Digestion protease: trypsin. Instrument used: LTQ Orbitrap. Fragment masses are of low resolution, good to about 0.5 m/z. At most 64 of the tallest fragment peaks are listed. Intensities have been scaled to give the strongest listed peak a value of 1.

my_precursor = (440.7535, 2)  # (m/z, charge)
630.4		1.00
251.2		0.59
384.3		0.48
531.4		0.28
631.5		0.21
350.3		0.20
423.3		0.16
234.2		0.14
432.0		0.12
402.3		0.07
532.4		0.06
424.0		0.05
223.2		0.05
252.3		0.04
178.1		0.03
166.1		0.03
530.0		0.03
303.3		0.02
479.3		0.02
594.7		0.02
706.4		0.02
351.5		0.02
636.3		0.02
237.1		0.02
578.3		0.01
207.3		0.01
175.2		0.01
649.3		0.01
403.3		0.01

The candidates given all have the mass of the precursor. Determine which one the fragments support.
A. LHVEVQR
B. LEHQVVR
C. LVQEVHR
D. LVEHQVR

Option A. Number of matched b and y ions: 11 for A, 4 for B, 3 for C and 5 for D.

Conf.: 99%
Peak labels:
y5 630.4
b2 251.2
y6^2+ or y3-H2O 384.3
y4 531.4
y5 isotope 631.5
b3 350.3
b2-NH3 234.2
prec-H2O^2+ 432.0
y3 402.3
y4 isotope 532.4
a2 223.2
y2 303.3
b4 479.3
b6 706.4
b3 isotope 351.5
y1 175.2
y3 isotope 403.3